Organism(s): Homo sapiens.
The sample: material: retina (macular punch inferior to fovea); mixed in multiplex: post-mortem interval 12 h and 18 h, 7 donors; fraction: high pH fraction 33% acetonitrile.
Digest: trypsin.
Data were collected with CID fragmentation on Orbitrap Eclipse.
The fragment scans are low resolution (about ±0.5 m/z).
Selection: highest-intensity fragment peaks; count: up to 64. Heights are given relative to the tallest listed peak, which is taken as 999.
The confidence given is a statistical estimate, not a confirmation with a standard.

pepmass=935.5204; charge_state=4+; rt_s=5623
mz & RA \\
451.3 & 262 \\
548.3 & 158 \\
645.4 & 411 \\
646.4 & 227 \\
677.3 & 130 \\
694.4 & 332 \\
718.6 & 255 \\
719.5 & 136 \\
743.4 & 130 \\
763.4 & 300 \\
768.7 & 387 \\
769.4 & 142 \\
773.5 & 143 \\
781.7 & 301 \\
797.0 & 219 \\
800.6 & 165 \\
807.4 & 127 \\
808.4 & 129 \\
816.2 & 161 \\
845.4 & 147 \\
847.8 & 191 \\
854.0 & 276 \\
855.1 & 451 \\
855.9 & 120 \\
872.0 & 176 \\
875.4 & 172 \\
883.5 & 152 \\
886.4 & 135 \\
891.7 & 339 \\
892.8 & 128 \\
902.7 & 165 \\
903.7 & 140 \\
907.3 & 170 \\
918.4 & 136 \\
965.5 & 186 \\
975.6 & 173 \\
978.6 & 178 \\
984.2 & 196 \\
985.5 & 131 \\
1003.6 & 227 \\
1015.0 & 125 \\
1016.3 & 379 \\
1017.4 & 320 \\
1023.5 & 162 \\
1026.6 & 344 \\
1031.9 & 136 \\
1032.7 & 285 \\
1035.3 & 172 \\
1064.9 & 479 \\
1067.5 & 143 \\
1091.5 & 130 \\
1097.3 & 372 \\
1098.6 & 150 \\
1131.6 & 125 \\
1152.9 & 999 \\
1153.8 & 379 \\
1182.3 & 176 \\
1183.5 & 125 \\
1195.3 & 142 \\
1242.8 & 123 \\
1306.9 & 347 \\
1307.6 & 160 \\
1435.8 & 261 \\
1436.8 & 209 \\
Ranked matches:
#1 (tmtpro)-SLGVGYAAVDNPIFYK(tmtpro)PN(deam)TAMLLGDAK(tmtpro) 0.50
#2 (tmtpro)-SLGVGYAAVDN(deam)PIFYK(tmtpro)PNTAMLLGDAK(tmtpro) 0.05
Measured neutral mass: 3738.052 Da
Fragment annotation, taking the likeliest candidate: 451.3 is y_1 | 694.4 is y_4 | 807.4 is y_5 | 1435.8 is y_11 | 1016.3 is y_13++ | 797.0 is y_16+++ | 1023.5 is b_8 | 781.7 is b_13++ | 855.1 is b_14++ | 1152.9 is b_16++ | 718.6 is b_5 or y_11++ | 1436.8 is y_11 M+1